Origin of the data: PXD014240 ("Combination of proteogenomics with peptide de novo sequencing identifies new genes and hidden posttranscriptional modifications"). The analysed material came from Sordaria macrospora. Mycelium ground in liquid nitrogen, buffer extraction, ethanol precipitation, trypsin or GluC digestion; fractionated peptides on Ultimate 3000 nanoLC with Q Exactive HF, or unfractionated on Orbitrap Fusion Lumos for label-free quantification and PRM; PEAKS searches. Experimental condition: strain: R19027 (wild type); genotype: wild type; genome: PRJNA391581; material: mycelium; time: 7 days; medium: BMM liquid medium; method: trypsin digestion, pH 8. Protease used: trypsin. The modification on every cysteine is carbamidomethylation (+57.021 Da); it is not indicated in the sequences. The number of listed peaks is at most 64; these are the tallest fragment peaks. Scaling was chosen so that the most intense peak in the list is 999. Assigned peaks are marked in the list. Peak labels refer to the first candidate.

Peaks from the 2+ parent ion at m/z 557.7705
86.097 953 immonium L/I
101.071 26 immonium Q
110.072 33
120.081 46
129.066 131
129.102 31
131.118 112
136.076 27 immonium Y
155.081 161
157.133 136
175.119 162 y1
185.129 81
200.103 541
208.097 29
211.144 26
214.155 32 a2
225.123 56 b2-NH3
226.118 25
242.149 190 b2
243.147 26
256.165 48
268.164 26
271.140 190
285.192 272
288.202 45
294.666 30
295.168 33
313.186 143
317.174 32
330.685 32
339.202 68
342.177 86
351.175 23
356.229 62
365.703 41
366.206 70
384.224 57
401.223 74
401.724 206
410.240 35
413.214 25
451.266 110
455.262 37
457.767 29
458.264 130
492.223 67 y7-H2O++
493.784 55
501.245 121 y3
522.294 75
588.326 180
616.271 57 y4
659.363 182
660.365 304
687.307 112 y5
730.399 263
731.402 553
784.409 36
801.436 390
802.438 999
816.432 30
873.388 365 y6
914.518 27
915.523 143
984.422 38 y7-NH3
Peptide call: IQWADYYR
Match probability: 99%
Error: +1.9 ppm
Share of listed intensity explained: 25%
Backbone bonds with an ion: 5 of 7
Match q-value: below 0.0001
Observed mass: 1113.526 Da
Residues whose order the peaks leave open: I1-Q2